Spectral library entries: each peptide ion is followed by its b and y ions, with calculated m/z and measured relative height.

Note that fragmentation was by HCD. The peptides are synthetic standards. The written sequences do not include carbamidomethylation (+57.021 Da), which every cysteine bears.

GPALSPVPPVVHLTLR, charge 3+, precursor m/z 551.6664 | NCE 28
155.081	52	b2
175.119	7	y1
226.119	151	b3
320.200	10	y5^2
339.203	62	b4
369.735	5	y6^2
389.251	7	y3
426.235	84	b5
467.795	23	y8^2
502.335	8	y4
516.322	999	y9^2
523.287	13	b6
565.856	28	y10^2
614.382	139	y11^2
622.356	13	b7
639.394	10	y5
657.898	222	y12^2
738.462	14	y6
749.959	21	y14^2
934.583	41	y8
1031.636	113	y9
1130.704	6	y10

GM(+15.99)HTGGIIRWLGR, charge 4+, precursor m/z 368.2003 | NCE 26
175.119	65	y1
232.140	75	y2
342.123	20	b3
344.206	118	y5^2
345.224	30	y3
400.748	999	y6^2
422.579	65	y11^3
457.290	154	y7^2
471.591	80	y12^3
485.801	247	y8^2
514.312	245	y9^2
531.304	54	y4
557.214	38	b6
564.835	134	y10^2
633.365	27	y11^2

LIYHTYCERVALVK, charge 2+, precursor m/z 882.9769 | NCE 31
147.113	329	y1
227.175	411	b2
246.181	250	y2
359.265	125	y3
430.302	113	y4
527.298	227	b4
618.795	117	b9^2
628.345	190	b5
685.472	81	y6
688.361	579	y11^2
703.848	468	b11^2
760.390	632	b12^2
769.893	947	y12^2
809.924	570	b13^2
826.435	80	y13^2
974.545	283	y8
1137.609	762	y9
1236.583	93	b9
1238.656	999	y10
1375.715	467	y11
1519.773	106	b12
1538.778	293	y12

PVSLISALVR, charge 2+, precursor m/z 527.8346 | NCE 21
175.119	45	y1
197.128	609	b2
274.187	41	y2
284.160	132	b3
387.271	39	y3
397.245	183	b4
458.309	73	y4
510.329	177	b5
545.341	392	y5
597.361	31	b6
658.425	306	y6
771.509	105	y7
858.541	999	y8
957.609	93	y9

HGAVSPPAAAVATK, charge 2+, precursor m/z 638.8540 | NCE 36
147.113	210	y1
195.088	999	b2
248.160	386	y2
266.125	684	b3
319.198	354	y3
323.669	150	b7^2
359.188	237	b8^2
365.193	449	b4
394.706	578	b9^2
413.245	66	y9^2
418.266	184	y4
430.225	414	b10^2
452.225	290	b5
479.759	42	b11^2
489.303	148	y5
549.278	55	b6
560.340	117	y6
631.377	44	y7
717.368	190	b8
728.430	186	y8
788.405	214	b9
825.483	916	y9
859.442	538	b10
912.515	432	y10
958.510	114	b11
1011.583	151	y11
1029.548	90	b12
1082.620	144	y12
1130.595	14	b13
1139.642	220	y13

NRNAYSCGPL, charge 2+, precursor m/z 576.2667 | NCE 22
229.155	999	y2
271.151	85	b2
286.176	599	y3
385.194	38	b3
433.682	5	b7^2
446.207	288	y4
456.231	172	b4
462.193	90	b8^2
510.719	277	b9^2
519.245	10	y9^2
533.239	477	y5
619.295	712	b5
696.302	116	y6
706.327	350	b6
767.339	20	y7
866.357	557	b7
881.382	52	y8
923.379	998	b8

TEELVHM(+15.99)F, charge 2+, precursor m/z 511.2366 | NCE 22
166.086	124	y1
231.098	784	b2
313.122	59	y2
360.140	220	b3
396.191	16	y6^2
428.697	60	b7^2
450.181	296	y3
460.713	37	y7^2
473.224	118	b4
549.249	253	y4
572.293	58	b5
662.333	261	y5
709.352	37	b6
791.376	999	y6
856.387	43	b7
920.418	75	y7

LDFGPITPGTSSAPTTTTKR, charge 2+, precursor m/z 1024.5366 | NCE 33
175.119	40	y1
229.118	19	b2
303.214	7	y2
376.187	4	b3
404.262	17	y3
433.208	26	b4
505.309	16	y4
530.261	54	b5
606.357	8	y5
643.345	38	b6
652.844	140	y13^2
703.368	112	y14^2
707.405	8	y6
744.393	76	b7
804.457	157	y7
808.436	52	y16^2
836.947	36	y17^2
875.495	49	y8
910.481	48	y18^2
962.527	66	y9
1049.559	87	y10
1150.606	31	y11
1207.628	56	y12
1304.680	999	y13
1405.728	173	y14
1518.812	16	y15
1615.865	8	y16

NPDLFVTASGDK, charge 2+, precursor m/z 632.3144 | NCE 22
147.113	64	y1
212.103	50	b2
319.161	63	y3
327.130	221	b3
406.193	106	y4
440.214	656	b4
477.230	135	y5
526.767	164	y10^2
578.278	430	y6
587.282	296	b5
677.346	648	y7
686.351	206	b6
787.398	62	b7
824.415	999	y8
858.436	57	b8
937.499	179	y9
945.468	47	b9
1052.526	67	y10

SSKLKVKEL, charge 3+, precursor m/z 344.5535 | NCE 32
132.102	680	y1
175.071	292	b2
261.145	87	y2
303.166	142	b3
308.705	70	y5^2
389.239	999	y3
416.250	593	b4
429.295	208	y7^2
472.811	244	y8^2
488.308	351	y4
616.403	922	y5
643.414	137	b6
729.487	634	y6